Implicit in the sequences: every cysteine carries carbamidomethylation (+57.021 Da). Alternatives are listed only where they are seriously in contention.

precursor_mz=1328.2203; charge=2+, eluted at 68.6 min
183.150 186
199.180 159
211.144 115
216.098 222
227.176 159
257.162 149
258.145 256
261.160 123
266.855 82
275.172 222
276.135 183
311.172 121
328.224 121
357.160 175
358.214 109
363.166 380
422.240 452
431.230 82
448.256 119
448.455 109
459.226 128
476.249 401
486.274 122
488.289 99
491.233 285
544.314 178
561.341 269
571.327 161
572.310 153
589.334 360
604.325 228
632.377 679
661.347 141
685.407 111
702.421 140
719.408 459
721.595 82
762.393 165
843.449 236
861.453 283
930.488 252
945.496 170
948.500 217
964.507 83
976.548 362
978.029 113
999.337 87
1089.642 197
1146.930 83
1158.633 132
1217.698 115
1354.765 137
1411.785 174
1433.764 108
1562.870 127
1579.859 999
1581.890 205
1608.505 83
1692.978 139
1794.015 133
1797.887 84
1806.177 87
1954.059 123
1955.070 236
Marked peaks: 183.150 is int(LP-CO), 199.180 is a2, 211.144 is int(LP), 216.098 is int(TN), 227.176 is b2, 257.162 is y2-H2O, 258.145 is y2-NH3, 261.160 is int(FL), 275.172 is y2, 276.135 is int(FQ), 328.224 is b3, 358.214 is int(PLF), 363.166 is int(TNF), 422.240 is y3, 476.249 is int(LTNF), 486.274 is int(PLFQ), 561.341 is a5, 571.327 is b5-H2O, 572.310 is b5-NH3, 589.334 is b5, 604.325 is int(PAGHQI), 632.377 is y5, 702.421 is b6, 719.408 is y6, 945.496 is b8-H2O, 976.548 is y9, 1089.642 is y10, 1217.698 is y11, 1354.765 is y12, 1411.785 is y13, 1579.859 is y15, 1794.015 is y17
Proposed sequence: LLTNFLCTLPAGHQIGTVSPLFQK
Estimated probability: 0.99
Calculated monoisotopic mass: 2654.4254 Da
Precursor mass error: +0.2 ppm
Matched intensity: 64%
Observed mass: 2654.426 Da

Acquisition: Source species: Homo sapiens. Conditions of this sample: clinical group: histologically normal; time: adult; material: monocytes; extract: basic reversed-phase peptide fractionation; method: basic reversed-phase fractionation, LTQ Orbitrap Elite; fraction: 07. Acquired with HCD fragmentation.